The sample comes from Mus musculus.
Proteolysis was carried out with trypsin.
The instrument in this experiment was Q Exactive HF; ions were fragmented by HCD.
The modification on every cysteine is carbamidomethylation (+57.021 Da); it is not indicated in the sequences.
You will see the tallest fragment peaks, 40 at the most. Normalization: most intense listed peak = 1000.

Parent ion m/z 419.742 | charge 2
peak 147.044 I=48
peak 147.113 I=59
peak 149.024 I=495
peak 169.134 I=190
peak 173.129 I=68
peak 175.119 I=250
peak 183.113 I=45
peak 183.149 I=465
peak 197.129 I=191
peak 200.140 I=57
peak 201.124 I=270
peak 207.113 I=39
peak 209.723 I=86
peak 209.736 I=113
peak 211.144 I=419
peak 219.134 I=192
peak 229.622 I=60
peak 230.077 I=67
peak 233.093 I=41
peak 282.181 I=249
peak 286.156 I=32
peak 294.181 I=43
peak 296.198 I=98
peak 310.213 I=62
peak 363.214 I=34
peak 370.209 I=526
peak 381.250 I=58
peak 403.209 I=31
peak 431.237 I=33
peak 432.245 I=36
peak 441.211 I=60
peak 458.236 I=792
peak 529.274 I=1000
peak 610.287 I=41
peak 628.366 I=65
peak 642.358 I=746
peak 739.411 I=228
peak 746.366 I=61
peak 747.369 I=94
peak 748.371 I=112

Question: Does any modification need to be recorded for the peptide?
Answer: Modifications to report: none.

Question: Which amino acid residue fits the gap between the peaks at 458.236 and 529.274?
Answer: The distance between the peaks is 71.038, which fits the residue mass of alanine (A), 71.037.

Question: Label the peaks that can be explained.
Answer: 175.119 [y_1+]; 458.236 [y_4+]; 229.622 [y_4++]; 529.274 [y_5+]; 642.358 [y_6+]; 739.411 [y_7+]; 370.209 [y_7++]; 197.129 [b_2+]; 310.213 [b_3+]; 381.250 [b_4+]; 441.211 [y_4-NH3+]; 169.134 [a_2+]; 183.149 [internal PL-CO]; 211.144 [internal PL]; 282.181 [internal PLA]

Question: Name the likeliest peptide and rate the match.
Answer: VPLAPADR
Match confidence: secure, 99%